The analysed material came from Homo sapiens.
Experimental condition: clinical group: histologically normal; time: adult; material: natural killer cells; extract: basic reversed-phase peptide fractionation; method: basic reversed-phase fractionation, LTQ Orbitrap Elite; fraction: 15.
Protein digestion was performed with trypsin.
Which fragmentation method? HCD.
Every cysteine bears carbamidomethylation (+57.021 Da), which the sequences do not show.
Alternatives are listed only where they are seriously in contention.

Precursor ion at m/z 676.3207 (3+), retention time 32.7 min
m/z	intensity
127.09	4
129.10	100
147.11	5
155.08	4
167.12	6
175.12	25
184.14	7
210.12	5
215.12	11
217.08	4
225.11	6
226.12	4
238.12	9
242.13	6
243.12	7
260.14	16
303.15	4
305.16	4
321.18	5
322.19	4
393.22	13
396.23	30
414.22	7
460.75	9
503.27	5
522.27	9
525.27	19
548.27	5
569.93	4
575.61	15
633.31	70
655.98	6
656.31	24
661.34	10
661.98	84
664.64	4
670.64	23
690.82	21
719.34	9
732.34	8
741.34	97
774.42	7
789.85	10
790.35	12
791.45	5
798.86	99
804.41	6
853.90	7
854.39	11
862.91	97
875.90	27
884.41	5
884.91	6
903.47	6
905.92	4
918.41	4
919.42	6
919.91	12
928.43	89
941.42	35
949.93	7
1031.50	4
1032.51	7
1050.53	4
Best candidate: [+43.0058]-KMKDTDSEEEIREAFR - 0.99
Elemental formula: C83H135N25O32S
Calculated mass: 2025.9426 Da
Order taken from the database: S7-E8, I11-R12
Annotated peaks: [(798.86, "y13^2+"), (862.91, "y14^2+"), (741.34, "y12^2+"), (928.43, "y15^2+"), (633.31, "y10^2+"), (396.23, "y6^2+"), (175.12, "y1"), (670.64, "parent-17^3+"), (690.82, "y11^2+"), (525.27, "y8^2+"), (260.14, "internal MK"), (575.61, "y14^3+"), (393.22, "y3"), (919.91, "y15-17^2+"), (790.35, "y13-17^2+"), (854.39, "y14-17^2+"), (789.85, "y13-18^2+"), (661.34, "y5-17"), (460.75, "y7^2+"), (522.27, "y4"), (732.34, "y12-18^2+"), (1032.51, "y8-17"), (853.90, "y14-18^2+"), (774.42, "y6-17"), (414.22, "b3-17"), (903.47, "y7-17"), (919.42, "y15-18^2+"), (791.45, "y6"), (217.08, "internal DT"), (918.41, "b15-17^2+"), (305.16, "y2-17"), (303.15, "b2"), (322.19, "y2")]